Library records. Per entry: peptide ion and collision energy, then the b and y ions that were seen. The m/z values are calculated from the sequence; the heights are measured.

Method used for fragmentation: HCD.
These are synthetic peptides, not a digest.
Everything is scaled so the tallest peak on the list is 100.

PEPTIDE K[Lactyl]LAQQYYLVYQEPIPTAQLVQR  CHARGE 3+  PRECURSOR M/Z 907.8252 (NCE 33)
<pre>
#1 175.119 / 7.8 y1
#2 303.178 / 4.6 y2
#3 314.207 / 5.5 b2
#4 385.245 / 5.9 b3
#5 402.246 / 4.8 y3
#6 402.716 / 3.0 b6 2+
#7 456.767 / 24.4 y8 2+
#8 484.248 / 7.6 b7 2+
#9 513.303 / 4.0 b4
#10 513.309 / 4.0 y9 2+
#11 515.330 / 3.9 y4
#12 540.790 / 5.6 b8 2+
#13 590.324 / 1.2 b9 2+
#14 641.362 / 6.3 b5
#15 643.389 / 6.2 y5
#16 714.426 / 11.1 y6
#17 800.406 / 0.7 b12 2+
#18 804.425 / 12.6 b6
#19 815.473 / 9.5 y7
#20 912.526 / 93.4 y8
#21 967.488 / 15.8 b7
#22 1025.610 / 6.1 y9
#23 1080.572 / 13.3 b8
#24 1122.663 / 100.0 y10
#25 1179.641 / 11.0 b9
#26 1251.706 / 16.1 y11
#27 1342.704 / 1.0 b10
#28 1379.764 / 5.4 y12
#29 1542.828 / 4.6 y13
#30 1599.805 / 0.7 b12
#31 1641.896 / 0.9 y14
</pre>

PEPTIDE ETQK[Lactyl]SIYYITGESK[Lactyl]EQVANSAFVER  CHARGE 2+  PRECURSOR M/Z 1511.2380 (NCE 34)
<pre>
#1 175.119 / 35.5 y1
#2 304.162 / 38.8 y2
#3 403.230 / 28.6 y3
#4 550.298 / 27.1 y4
#5 559.272 / 41.9 b4
#6 708.367 / 25.7 y6
#7 822.410 / 42.1 y7
#8 893.448 / 78.0 y8
#9 992.516 / 32.3 y9
#10 1085.515 / 28.1 b8
#11 1120.575 / 41.4 y10
#12 1249.617 / 32.5 y11
#13 1449.733 / 28.7 y12
#14 1536.765 / 49.8 y13
#15 1665.808 / 25.0 y14
#16 1722.829 / 54.8 y15
#17 1823.877 / 100.0 y16
</pre>

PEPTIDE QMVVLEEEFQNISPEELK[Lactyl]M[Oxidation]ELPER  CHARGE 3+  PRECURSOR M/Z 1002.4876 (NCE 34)
<pre>
#1 175.119 / 34.6 y1
#2 260.106 / 15.1 b2
#3 304.162 / 3.5 y2
#4 359.175 / 24.4 b3
#5 401.214 / 100.0 y3
#6 458.243 / 11.7 b4
#7 514.298 / 23.8 y4
#8 571.327 / 6.0 b5
#9 643.341 / 13.4 y5
#10 700.370 / 8.2 b6
#11 729.861 / 6.7 y11 2+
#12 790.376 / 14.4 y6
#13 958.455 / 19.4 b8
#14 990.492 / 14.2 y7
#15 1103.577 / 10.8 y8
#16 1361.662 / 5.7 y10
#17 1458.714 / 33.4 y11
#18 1460.709 / 15.3 b12
#19 1545.746 / 26.4 y12
#20 1547.741 / 13.1 b13
</pre>

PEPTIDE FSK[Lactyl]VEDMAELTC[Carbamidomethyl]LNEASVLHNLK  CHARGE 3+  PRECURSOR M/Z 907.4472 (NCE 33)
<pre>
#1 147.113 / 63.5 y1
#2 260.197 / 17.8 y2
#3 374.240 / 38.7 y3
#4 435.224 / 100.0 b3
#5 511.299 / 81.4 y4
#6 534.292 / 14.9 b4
#7 624.383 / 48.7 y5
#8 662.310 / 13.7 b11 2+
#9 810.483 / 54.0 y7
#10 881.520 / 53.4 y8
#11 971.990 / 25.8 y17 2+
#12 1010.563 / 29.4 y9
#13 1124.606 / 98.7 y10
#14 1237.690 / 36.9 y11
</pre>

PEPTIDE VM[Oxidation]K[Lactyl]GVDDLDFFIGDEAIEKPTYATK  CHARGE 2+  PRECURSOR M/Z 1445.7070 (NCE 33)
<pre>
#1 447.227 / 31.9 b3
#2 504.249 / 30.0 b4
#3 603.317 / 15.0 b5
#4 680.361 / 100.0 y6
#5 683.348 / 15.4 y12 2+
#6 808.456 / 49.3 y7
#7 937.499 / 30.2 y8
#8 1422.711 / 56.1 y13
</pre>

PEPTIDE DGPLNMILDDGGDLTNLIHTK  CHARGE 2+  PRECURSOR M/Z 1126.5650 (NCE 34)
<pre>
#1 147.113 / 29.4 y1
#2 248.160 / 23.9 y2
#3 270.108 / 85.8 b3
#4 383.193 / 23.8 b4
#5 385.219 / 100.0 y3
#6 497.235 / 24.7 b5
#7 498.303 / 41.6 y4
#8 611.388 / 20.0 y5
#9 628.276 / 46.6 b6
#10 725.430 / 26.7 y6
#11 741.360 / 17.2 b7
#12 826.478 / 21.7 y7
#13 939.562 / 27.2 y8
#14 1168.632 / 45.2 y11
#15 1398.686 / 47.9 y13
#16 1511.770 / 64.0 y14
</pre>

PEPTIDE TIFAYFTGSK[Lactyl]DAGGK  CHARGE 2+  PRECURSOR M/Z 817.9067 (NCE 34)
<pre>
#1 147.113 / 62.3 y1
#2 204.134 / 20.8 y2
#3 215.139 / 100.0 b2
#4 261.156 / 34.0 y3
#5 332.193 / 25.0 y4
#6 362.207 / 36.4 b3
#7 447.220 / 26.8 y5
#8 734.368 / 33.9 y7
#9 791.389 / 24.3 y8
#10 892.437 / 34.9 y9
#11 1039.505 / 23.3 y10
#12 1303.620 / 35.5 b11
</pre>

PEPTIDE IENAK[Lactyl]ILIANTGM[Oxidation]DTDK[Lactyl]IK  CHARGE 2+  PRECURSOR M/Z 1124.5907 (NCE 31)
<pre>
#1 147.113 / 15.6 y1
#2 243.134 / 14.5 b2
#3 260.197 / 7.8 y2
#4 357.177 / 25.5 b3
#5 428.214 / 36.4 b4
#6 460.313 / 6.8 y3
#7 575.340 / 8.3 y4
#8 627.359 / 7.3 b11 2+
#9 628.330 / 72.7 b5
#10 676.388 / 18.4 y5
#11 729.387 / 1.3 b13 2+
#12 741.414 / 65.1 b6
#13 754.387 / 7.1 y13 2+
#14 791.415 / 3.5 y6
#15 810.929 / 2.0 y14 2+
#16 854.498 / 50.7 b7
#17 910.987 / 9.9 y15 2+
#18 938.450 / 6.2 y7
#19 967.582 / 7.9 b8
#20 995.471 / 7.6 y8
#21 1038.619 / 13.0 b9
#22 1096.519 / 36.4 y9
#23 1152.662 / 2.6 b10
#24 1210.562 / 28.0 y10
#25 1281.599 / 100.0 y11
#26 1394.683 / 30.7 y12
#27 1507.767 / 37.1 y13
#28 1620.851 / 30.9 y14
#29 1820.967 / 2.1 y15
</pre>

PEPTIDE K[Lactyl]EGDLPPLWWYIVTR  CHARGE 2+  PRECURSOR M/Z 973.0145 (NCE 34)
<pre>
#1 175.119 / 7.5 y1
#2 276.167 / 4.6 y2
#3 330.166 / 20.1 b2
#4 375.235 / 6.1 y3
#5 387.187 / 12.3 b3
#6 488.319 / 4.5 y4
#7 502.214 / 33.3 b4
#8 512.274 / 0.8 y7 2+
#9 615.298 / 3.7 b5
#10 617.343 / 4.0 y9 2+
#11 651.382 / 10.3 y5
#12 665.869 / 27.6 y10 2+
#13 712.351 / 1.0 b6
#14 809.404 / 1.1 b7
#15 837.462 / 16.6 y6
#16 1023.541 / 15.3 y7
#17 1136.625 / 4.5 y8
#18 1233.678 / 26.6 y9
#19 1330.731 / 100.0 y10
#20 1443.815 / 11.6 y11
#21 1558.842 / 3.1 y12
#22 1615.863 / 11.2 y13
#23 1744.906 / 1.8 y14
</pre>

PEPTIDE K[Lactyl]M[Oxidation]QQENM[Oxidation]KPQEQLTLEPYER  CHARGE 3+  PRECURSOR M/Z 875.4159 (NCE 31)
<pre>
#1 175.119 / 39.0 y1
#2 282.642 / 5.0 y4 2+
#3 304.162 / 1.8 y2
#4 348.159 / 54.7 b2
#5 454.230 / 1.3 y7 2+
#6 467.225 / 4.3 y3
#7 476.217 / 15.2 b3
#8 564.278 / 100.0 y4
#9 574.801 / 2.1 y9 2+
#10 604.276 / 13.2 b4
#11 639.322 / 0.4 y10 2+
#12 674.305 / 3.9 b10 2+
#13 693.320 / 45.9 y5
#14 703.352 / 1.2 y11 2+
#15 733.319 / 15.0 b5
#16 738.827 / 6.2 b11 2+
#17 751.878 / 28.7 y12 2+
#18 802.856 / 3.4 b12 2+
#19 806.404 / 42.4 y6
#20 815.925 / 11.2 y13 2+
#21 847.361 / 11.6 b6
#22 859.398 / 6.7 b13 2+
#23 889.443 / 14.6 y14 2+
#24 907.452 / 59.6 y7
#25 909.922 / 3.2 b14 2+
#26 946.465 / 15.0 y15 2+
#27 966.464 / 2.9 b15 2+
#28 994.397 / 4.7 b7
#29 1010.986 / 7.6 y16 2+
#30 1020.536 / 39.6 y8
#31 1075.015 / 3.5 y17 2+
#32 1122.492 / 3.5 b8
#33 1139.044 / 14.5 y18 2+
#34 1148.595 / 32.0 y9
#35 1161.043 / 1.8 b18 2+
#36 1212.562 / 2.0 y19 2+
#37 1225.564 / 4.1 b19 2+
#38 1277.637 / 16.0 y10
#39 1405.696 / 3.7 y11
#40 1476.646 / 1.0 b11
#41 1502.749 / 39.1 y12
#42 1630.844 / 2.6 y13
</pre>

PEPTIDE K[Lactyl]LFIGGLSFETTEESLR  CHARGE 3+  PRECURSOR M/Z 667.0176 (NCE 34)
<pre>
#1 175.119 / 42.0 y1
#2 288.203 / 10.8 y2
#3 314.207 / 27.2 b2
#4 375.235 / 18.0 y3
#5 461.276 / 43.7 b3
#6 504.278 / 46.5 y4
#7 574.360 / 11.4 b4
#8 633.320 / 53.7 y5
#9 688.403 / 36.9 b6
#10 734.368 / 59.4 y6
#11 835.416 / 100.0 y7
#12 964.458 / 48.3 y8
#13 1111.527 / 16.3 y9
#14 1198.559 / 11.7 y10
</pre>

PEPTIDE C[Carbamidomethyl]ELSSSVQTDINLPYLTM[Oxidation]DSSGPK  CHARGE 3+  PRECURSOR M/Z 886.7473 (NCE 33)
<pre>
#1 147.113 / 8.7 y1
#2 244.166 / 8.6 y2
#3 301.187 / 10.9 y3
#4 388.219 / 8.6 y4
#5 475.251 / 26.2 y5
#6 590.278 / 11.7 y6
#7 606.284 / 34.1 y11 2+
#8 737.313 / 17.5 y7
#9 838.361 / 35.4 y8
#10 951.445 / 28.3 y9
#11 1114.509 / 20.3 y10
#12 1211.561 / 100.0 y11
#13 1438.688 / 10.9 y13
</pre>